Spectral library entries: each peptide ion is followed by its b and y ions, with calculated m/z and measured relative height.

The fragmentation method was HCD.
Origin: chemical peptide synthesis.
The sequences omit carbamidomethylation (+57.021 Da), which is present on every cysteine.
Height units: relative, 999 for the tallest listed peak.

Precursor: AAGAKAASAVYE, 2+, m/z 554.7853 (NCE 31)
136.07 | 999 imm Y
143.08 | 20 b2+
148.06 | 280 y1+
200.10 | 20 b3+
271.14 | 30 b4+
311.12 | 919 y2+
350.19 | 30 b9++
399.24 | 50 b5+
399.73 | 10 b10++
470.27 | 80 b6+
541.31 | 90 b7+
628.34 | 60 b8+
699.38 | 370 b9+
798.45 | 639 b10+
961.51 | 50 b11+
966.49 | 20 y10+

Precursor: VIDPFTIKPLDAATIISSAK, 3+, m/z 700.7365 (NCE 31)
147.11 | 70 y1+
213.16 | 539 b2+
218.15 | 60 y2+
305.18 | 100 y3+
309.69 | 10 y6++
328.19 | 350 b3+
392.21 | 260 y4+
425.24 | 20 b4+
505.30 | 350 y5+
506.30 | 60 b9++
593.84 | 110 y12++
618.38 | 170 y6+
657.89 | 210 y13++
673.36 | 30 b6+
691.39 | 10 b13++
714.43 | 60 y14++
719.43 | 280 y7+
764.95 | 240 y15++
786.44 | 20 b7+
790.47 | 130 y8+
838.49 | 210 y16++
861.50 | 170 y9+
887.01 | 979 y17++
944.52 | 659 y18++
976.53 | 130 y10+
977.55 | 60 b19++
1001.07 | 70 y19++
1089.61 | 50 y11+
1186.67 | 999 y12+
1314.76 | 200 y13+
1427.85 | 50 y14+
1528.89 | 30 y15+

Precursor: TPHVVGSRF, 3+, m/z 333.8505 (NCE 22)
218.12 | 20 b4++
233.62 | 10 y4++
267.66 | 20 b5++
283.16 | 20 y5++
336.17 | 140 b3+
401.22 | 210 y7++
409.22 | 50 y3+
435.24 | 140 b4+
449.75 | 999 y8++
466.24 | 609 y4+
565.31 | 170 y5+
664.38 | 140 y6+

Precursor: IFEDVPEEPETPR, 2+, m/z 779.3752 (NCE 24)
261.16 | 80 b2+
272.17 | 20 y2+
373.22 | 10 y3+
390.20 | 30 b3+
477.73 | 60 y8++
505.23 | 130 b4+
527.26 | 10 y9++
599.31 | 120 y5+
604.30 | 210 b5+
728.36 | 30 y6+
857.40 | 20 y7+
954.45 | 999 y8+
959.44 | 30 b8+
1053.52 | 40 y9+
1168.55 | 50 y10+
1297.59 | 60 y11+

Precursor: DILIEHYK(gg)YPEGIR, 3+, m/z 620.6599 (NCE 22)
229.12 | 210 b2+
286.16 | 60 y5++
342.20 | 100 b3+
345.22 | 10 y3+
367.70 | 20 y6++
455.29 | 30 b4+
563.80 | 30 b8++
570.30 | 10 y8++
571.32 | 160 y5+
638.83 | 40 y9++
645.33 | 50 b9++
703.35 | 170 y10++
734.38 | 60 y6+
759.89 | 380 y11++
816.43 | 999 y12++
1126.59 | 10 b8+
1289.65 | 10 b9+

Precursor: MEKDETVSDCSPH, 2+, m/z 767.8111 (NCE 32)
156.08 | 380 y1+
253.13 | 999 y2+
261.09 | 170 b2+
340.16 | 140 y3+
389.19 | 50 b3+
401.16 | 40 y7++
500.19 | 290 y4+
504.21 | 290 b4+
615.22 | 200 y5+
633.25 | 180 b5+
637.77 | 649 y11++
702.25 | 769 y6+
734.30 | 110 b6+
801.32 | 330 y7+
833.37 | 100 b7+
902.37 | 400 y8+
920.40 | 20 b8+
1031.41 | 280 y9+
1035.43 | 70 b9+
1146.44 | 529 y10+
1274.53 | 170 y11+
1282.49 | 60 b11+
1403.57 | 30 y12+

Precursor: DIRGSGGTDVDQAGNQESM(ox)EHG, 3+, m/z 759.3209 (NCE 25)
213.10 | 120 y2+
229.12 | 50 b2+
342.14 | 100 y3+
385.22 | 70 b3+
417.16 | 50 y7++
430.20 | 410 b9++
474.18 | 90 y8++
479.73 | 300 b10++
489.18 | 110 y4+
502.69 | 130 y9++
537.25 | 450 b11++
538.21 | 250 y10++
576.21 | 410 y5+
601.28 | 569 b12++
602.24 | 140 y11++
636.79 | 719 b13++
643.32 | 150 b7+
659.75 | 70 y12++
665.31 | 140 b14++
705.25 | 430 y6+
722.33 | 320 b15++
744.36 | 180 b8+
786.36 | 240 b16++
833.31 | 260 y7+
850.88 | 160 b17++
859.39 | 849 b9+
874.34 | 110 y17++
947.35 | 190 y8+
958.46 | 549 b10+
1004.37 | 999 y9+
1073.49 | 420 b11+
1075.41 | 480 y10+
1201.54 | 190 b12+
1272.58 | 170 b13+

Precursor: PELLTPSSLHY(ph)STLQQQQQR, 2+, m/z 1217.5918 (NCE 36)
175.12 | 140 y1+
227.10 | 999 b2+
303.18 | 90 y2+
340.19 | 969 b3+
431.24 | 120 y3+
453.27 | 230 b4+
554.32 | 110 b5+
559.29 | 170 y4+
687.35 | 230 y5+
748.84 | 160 y11++
815.41 | 250 y6+
848.89 | 30 y13++
892.41 | 50 y14++
928.50 | 210 y7+
940.94 | 420 y15++
991.46 | 110 y16++
1029.54 | 180 y8+
1075.58 | 50 b10+
1116.58 | 410 y9+
1359.61 | 210 y10+
1496.66 | 200 y11+
1880.87 | 110 y15+

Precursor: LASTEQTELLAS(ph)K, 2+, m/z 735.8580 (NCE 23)
147.11 | 190 y1+
185.13 | 909 b2+
272.16 | 290 b3+
314.11 | 230 y2+
385.15 | 400 y3+
498.23 | 410 y4+
502.25 | 220 b5+
611.32 | 390 y5+
630.31 | 180 b6+
643.80 | 999 y11++
679.32 | 490 y12++
740.36 | 270 y6+
841.41 | 669 y7+
969.47 | 250 y8+
1086.57 | 190 b10+
1098.51 | 350 y9+
1199.56 | 280 y10+
1286.59 | 889 y11+

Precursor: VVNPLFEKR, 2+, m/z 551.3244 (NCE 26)
175.12 | 60 y1+
199.14 | 400 b2+
303.21 | 110 y2+
313.19 | 270 b3+
346.71 | 20 y5++
395.23 | 290 y6++
410.24 | 20 b4+
432.26 | 40 y3+
452.26 | 999 y7++
501.79 | 200 y8++
579.32 | 140 y4+
670.39 | 10 b6+
692.41 | 70 y5+
789.46 | 989 y6+
799.43 | 20 b7+
903.50 | 689 y7+
1002.57 | 30 y8+

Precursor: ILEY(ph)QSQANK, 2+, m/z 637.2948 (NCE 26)
147.11 | 60 y1+
227.18 | 509 b2+
261.16 | 100 y2+
332.19 | 140 y3+
356.22 | 100 b3+
460.25 | 60 y4+
524.21 | 250 y8++
547.28 | 180 y5+
580.75 | 809 y9++
599.25 | 80 b4+
675.34 | 140 y6+
727.31 | 50 b5+
814.34 | 20 b6+
918.37 | 390 y7+
942.40 | 40 b7+
1013.43 | 40 b8+
1047.41 | 999 y8+
1127.48 | 20 b9+
1160.50 | 140 y9+

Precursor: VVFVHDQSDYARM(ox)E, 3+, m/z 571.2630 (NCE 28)
148.06 | 100 y1+
199.14 | 200 b2+
343.15 | 20 y5++
346.21 | 10 b3+
451.20 | 20 y3+
522.23 | 70 y4+
634.25 | 310 y10++
683.79 | 100 y11++
685.30 | 80 y5+
757.32 | 999 y12++
800.32 | 40 y6+
806.86 | 260 y13++
887.36 | 40 y7+
912.46 | 10 b8+
1015.41 | 30 y8+
1027.48 | 30 b9+
1130.44 | 40 y9+
1267.50 | 10 y10+

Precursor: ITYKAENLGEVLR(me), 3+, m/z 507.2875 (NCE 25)
189.13 | 70 y1+
201.15 | 10 y3++
215.14 | 190 b2+
294.18 | 30 y5++
302.22 | 110 y2+
350.72 | 20 y6++
401.29 | 260 y3+
410.71 | 70 b7++
467.26 | 30 b8++
495.77 | 20 b9++
506.30 | 10 b4+
530.33 | 250 y4+
560.29 | 10 b10++
571.83 | 140 y10++
577.33 | 10 b5+
587.35 | 999 y5+
653.36 | 669 y11++
700.44 | 70 y6+
703.89 | 769 y12++
706.38 | 50 b6+
814.48 | 40 y7+
820.42 | 420 b7+
933.50 | 30 b8+
943.52 | 50 y8+
990.53 | 10 b9+
1014.56 | 120 y9+
1119.57 | 20 b10+